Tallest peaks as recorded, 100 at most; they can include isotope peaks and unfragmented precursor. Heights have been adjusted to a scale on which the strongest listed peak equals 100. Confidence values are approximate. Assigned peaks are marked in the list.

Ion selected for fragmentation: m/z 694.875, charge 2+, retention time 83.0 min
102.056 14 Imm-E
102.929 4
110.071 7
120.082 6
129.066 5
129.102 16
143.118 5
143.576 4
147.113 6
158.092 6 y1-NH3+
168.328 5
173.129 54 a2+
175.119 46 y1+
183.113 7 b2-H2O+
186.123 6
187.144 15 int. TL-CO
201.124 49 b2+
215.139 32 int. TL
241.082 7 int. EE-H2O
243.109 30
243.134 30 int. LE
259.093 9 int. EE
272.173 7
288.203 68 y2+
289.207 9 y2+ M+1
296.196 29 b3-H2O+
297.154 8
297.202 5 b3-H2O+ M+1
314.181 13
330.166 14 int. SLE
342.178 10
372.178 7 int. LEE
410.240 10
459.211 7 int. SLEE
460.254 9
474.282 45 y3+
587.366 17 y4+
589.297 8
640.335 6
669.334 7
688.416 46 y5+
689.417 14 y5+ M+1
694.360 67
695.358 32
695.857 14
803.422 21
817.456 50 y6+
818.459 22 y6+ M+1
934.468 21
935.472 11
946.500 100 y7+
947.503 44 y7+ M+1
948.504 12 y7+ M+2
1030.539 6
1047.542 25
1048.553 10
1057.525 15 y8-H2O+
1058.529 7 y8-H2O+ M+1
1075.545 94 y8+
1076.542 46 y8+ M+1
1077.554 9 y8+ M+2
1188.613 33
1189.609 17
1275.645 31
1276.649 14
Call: LSLEEETLWLR - firm
Mods: none | Cleavages seen: 9 of 10 | From protein: N-alpha-acetyltransferase 25, NatB auxiliary subunit (NAA25, Q14CX7) | Species: Homo sapiens | Precursor neutral mass: 1387.735 Da | Order taken from the database: L1-S2

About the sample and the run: Source species: Homo sapiens. Sample conditions: strain: VCaP; material: prostate cancer cell line. The protein sample was treated with trypsin for digestion. Precursors were fragmented using HCD; instrument: Q Exactive Plus.